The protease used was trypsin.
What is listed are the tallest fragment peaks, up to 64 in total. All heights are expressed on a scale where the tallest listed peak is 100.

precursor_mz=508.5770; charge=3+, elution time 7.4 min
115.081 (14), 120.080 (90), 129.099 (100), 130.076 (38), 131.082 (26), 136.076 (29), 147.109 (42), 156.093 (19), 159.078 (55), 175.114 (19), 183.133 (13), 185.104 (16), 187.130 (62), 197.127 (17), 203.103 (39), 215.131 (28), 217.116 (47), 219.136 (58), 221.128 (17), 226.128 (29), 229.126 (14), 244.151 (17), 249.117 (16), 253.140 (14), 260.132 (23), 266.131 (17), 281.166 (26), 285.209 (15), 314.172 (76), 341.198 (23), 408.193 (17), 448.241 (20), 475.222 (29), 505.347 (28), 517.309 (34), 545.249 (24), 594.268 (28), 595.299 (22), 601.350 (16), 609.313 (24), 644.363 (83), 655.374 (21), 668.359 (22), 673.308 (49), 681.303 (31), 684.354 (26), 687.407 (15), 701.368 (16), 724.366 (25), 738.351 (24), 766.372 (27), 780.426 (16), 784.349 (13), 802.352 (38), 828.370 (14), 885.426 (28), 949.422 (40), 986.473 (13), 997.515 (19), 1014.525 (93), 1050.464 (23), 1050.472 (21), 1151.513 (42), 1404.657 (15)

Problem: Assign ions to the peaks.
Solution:
408.19  y3 +NM[+15.9949]K
545.25  y4 +H
673.31  y6 +GA
802.35  y7 +E
949.42  y8 +F
475.22  y8 2+
1050.46  y9 +T
1151.51  y10 +T
159.08  b2 +TG
609.31  y6-CH4SO
738.35  y7-CH4SO
784.35  y7-H2O
885.43  y8-CH4SO
986.47  y9-CH4SO
1404.66  y13-H2O
131.08  a2
120.08  imm(F)

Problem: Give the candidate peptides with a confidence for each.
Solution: {"TGTLTTFEGAHNM[+15.9949]K": "99%"}

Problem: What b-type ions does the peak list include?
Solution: b2.